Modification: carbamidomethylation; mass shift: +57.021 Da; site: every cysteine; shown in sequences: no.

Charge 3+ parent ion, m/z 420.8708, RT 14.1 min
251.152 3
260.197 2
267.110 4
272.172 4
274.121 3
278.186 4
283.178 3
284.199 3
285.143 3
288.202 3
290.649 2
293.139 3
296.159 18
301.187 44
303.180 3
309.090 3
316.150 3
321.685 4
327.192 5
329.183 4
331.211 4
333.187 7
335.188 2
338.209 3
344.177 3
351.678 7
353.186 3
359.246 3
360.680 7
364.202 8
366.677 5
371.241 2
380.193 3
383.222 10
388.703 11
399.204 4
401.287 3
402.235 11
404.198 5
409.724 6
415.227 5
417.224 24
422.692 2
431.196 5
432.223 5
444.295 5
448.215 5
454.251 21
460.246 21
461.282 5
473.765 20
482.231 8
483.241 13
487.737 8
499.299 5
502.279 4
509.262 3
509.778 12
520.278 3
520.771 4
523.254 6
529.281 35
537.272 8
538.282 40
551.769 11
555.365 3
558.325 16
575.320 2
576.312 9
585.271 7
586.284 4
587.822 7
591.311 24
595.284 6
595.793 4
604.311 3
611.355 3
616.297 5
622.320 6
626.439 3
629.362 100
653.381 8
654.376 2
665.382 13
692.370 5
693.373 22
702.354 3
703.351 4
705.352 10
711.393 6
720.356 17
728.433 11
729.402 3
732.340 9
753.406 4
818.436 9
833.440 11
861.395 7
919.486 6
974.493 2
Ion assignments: y10 2+ (551.769); y6 (732.340); y8 2+ (487.737); y7 (861.395); y3 (333.187); y5 (585.271); y11 2+ (595.284); y9 2+ (523.254); y7 2+ (431.196); y6 2+ (366.677); y4 (448.215); y11-H2O 2+ (586.284); y5 2+ (293.139)
Suggested sequence: ASGALEFHDGTR
How sure: probable, 90%
Monoisotopic mass: 1259.5895 Da
Error: +0.9 ppm
Explained intensity: 10%
Bonds covered: 9 of 11
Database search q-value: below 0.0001
Neutral mass: 1259.591 Da
Order not shown by the fragments: G10-R12
Probable second peptide in the scan: LVAGVTPGK/2 at m/z 421.26, with b3 (284.199); y3 (301.187); y4 (402.235); y6 (558.325); y7 (629.362); y8 (728.433)

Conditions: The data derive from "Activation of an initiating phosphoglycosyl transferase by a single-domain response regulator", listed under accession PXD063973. Organism: Myxococcus xanthus DK 1622. The enzyme used for digestion was trypsin. Run on Orbitrap Exploris 480, fragmented with HCD.